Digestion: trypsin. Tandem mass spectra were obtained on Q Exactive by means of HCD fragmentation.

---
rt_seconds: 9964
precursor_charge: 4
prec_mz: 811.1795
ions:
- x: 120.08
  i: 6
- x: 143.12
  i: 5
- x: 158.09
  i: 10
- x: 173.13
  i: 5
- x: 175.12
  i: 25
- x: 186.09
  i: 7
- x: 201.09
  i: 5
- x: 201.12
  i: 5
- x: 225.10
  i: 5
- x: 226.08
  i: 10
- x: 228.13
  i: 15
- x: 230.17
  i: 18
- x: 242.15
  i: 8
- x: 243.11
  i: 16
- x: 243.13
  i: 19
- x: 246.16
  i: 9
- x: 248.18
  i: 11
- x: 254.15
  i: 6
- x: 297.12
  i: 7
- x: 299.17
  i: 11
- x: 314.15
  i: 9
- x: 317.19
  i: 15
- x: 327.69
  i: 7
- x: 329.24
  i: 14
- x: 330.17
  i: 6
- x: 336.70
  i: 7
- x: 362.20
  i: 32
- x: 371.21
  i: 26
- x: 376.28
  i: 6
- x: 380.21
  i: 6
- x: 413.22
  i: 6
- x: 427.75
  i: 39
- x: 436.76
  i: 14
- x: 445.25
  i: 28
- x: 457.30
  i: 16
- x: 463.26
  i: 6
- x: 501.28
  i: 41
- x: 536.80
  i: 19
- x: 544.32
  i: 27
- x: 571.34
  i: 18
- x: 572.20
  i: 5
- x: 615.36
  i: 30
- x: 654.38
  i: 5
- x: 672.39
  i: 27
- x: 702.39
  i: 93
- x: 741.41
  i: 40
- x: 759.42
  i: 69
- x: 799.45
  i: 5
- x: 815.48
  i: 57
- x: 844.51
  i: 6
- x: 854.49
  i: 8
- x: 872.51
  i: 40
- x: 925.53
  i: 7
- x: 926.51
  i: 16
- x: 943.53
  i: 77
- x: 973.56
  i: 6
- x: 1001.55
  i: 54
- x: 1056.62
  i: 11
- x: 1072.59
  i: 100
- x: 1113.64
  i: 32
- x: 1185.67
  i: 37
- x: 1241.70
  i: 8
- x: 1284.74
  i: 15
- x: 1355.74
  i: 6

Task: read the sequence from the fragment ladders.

The precursor at m/z 811.1795, charge 4+, has a neutral mass of 3240.689 Da.

With water plus a proton (19.018) as the starting point, the y ladder from the C-terminus reads:
y1 175.12: +156.10 = R
y2 246.16: +71.04 = A
y3 317.19: +71.03 = A
y4 445.25: +128.06 = Q
y5 544.32: +99.07 = V
y6 615.36: +71.04 = A
y7 702.39: +87.03 = S
y8 815.48: +113.09 = L/I
y9 943.53: +128.05 = Q
y10 1056.62: +113.09 = L/I
y11 1113.64: +57.02 = G
y12 1241.70: +128.06 = Q
y13 1355.74: +114.04 = N
Remaining mass between the last y ion and MH+: 1885.96 = a stretch of undetermined residues

The b ions, taken from the N-terminus, build up from a proton (1.007):
b1 329.24: +328.23 = V with the terminal +229.16
b2 457.30: +128.06 = Q
b3 571.34: +114.04 = N
b4 672.39: +101.05 = T
b5 759.42: +87.03 = S
b6 872.51: +113.09 = L/I
b7 1001.55: +129.04 = E
b8 1072.59: +71.04 = A
b9 1185.67: +113.08 = L/I
b10 1284.74: +99.07 = V

Across the two ladders, b 1284.74 to the complement of y 1355.74: 602.22 = a stretch of undetermined residues

That gives [TMT6plex]-VQNTSLEALV[602.22]NQGLQLSAVQAAR; these steps do not settle the rest. Read L as L or I.

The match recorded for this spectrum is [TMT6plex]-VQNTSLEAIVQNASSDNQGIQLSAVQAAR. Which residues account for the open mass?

602.22 = QNASSD (calculated 602.230)
Calculated mass 3240.690 Da; observed 3240.689 Da.

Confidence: 0.99
Fragment ions: y1-NH3+ 158.09; SL-CO internal 173.13; y1+ 175.12; NA internal 186.09; EA internal 201.09; SL internal 201.12; VQ internal 228.13; intact tag 230.17; IQ internal 242.15; QN internal 243.11; LE internal 243.13; y2+ 246.16; QGI internal 299.17; QNA internal 314.15; y3+ 317.19; b1+ 329.24; SLE internal 330.17; VQNA internal 413.22; y4+ 445.25; b2+ 457.30; y9-H2O++ 463.26; y5+ 544.32; b3+ 571.34; y6+ 615.36; b4-H2O+ 654.38; b4+ 672.39; y7+ 702.39; b5-H2O+ 741.41; b5+ 759.42; y8+ 815.48; a6+ 844.51; b6-H2O+ 854.49; b6+ 872.51; y9-H2O+ 925.53; y9-NH3+ 926.51; y9+ 943.53; a7+ 973.56; b7+ 1001.55; y10+ 1056.62; b8+ 1072.59; y11+ 1113.64; b9+ 1185.67; y12+ 1241.70; b10+ 1284.74; y13+ 1355.74